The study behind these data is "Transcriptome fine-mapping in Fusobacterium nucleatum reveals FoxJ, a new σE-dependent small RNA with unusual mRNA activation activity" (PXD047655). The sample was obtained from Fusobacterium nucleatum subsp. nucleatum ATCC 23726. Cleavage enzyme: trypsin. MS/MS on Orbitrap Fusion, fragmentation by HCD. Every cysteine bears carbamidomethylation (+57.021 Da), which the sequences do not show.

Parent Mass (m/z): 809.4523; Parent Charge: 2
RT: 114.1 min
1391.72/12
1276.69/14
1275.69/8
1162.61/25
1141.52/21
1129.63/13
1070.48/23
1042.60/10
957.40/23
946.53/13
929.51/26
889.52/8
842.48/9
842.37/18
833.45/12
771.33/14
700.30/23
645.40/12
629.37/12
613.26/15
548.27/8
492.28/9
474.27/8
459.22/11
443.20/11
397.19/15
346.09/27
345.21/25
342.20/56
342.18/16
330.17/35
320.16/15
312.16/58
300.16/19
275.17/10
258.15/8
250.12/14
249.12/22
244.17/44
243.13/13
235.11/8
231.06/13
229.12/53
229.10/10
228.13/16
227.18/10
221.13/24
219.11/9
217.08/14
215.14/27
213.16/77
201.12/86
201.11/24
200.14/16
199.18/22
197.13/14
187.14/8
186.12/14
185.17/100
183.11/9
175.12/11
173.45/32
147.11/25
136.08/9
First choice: IIDFSLSNVVNAGIR, probability 90%
Modifications: none
Theoretical neutral mass: 1616.8886 Da
Intensity explained: 14%
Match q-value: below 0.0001
Protein's organism: Fusobacterium nucleatum
Measured neutral mass: 1616.890 Da
Residues the ladder does not order: N8-V9, V10-I14
Interpreted peaks:
- 175.12: y1
- 199.18: a2
- 227.18: b2
- 342.20: b3
- 629.37: y6
- 842.48: y8
- 929.51: y9
- 1042.60: y10
- 1129.63: y11
- 1276.69: y12
- 1391.72: y13
Probably mixed in: IVEISELNNLFTPK [z=2] - y1 147.11, b2 213.16, y2 244.17, y3 345.21, y4 492.28, y7 833.45, y8 946.53, y10 1162.61, y11 1275.69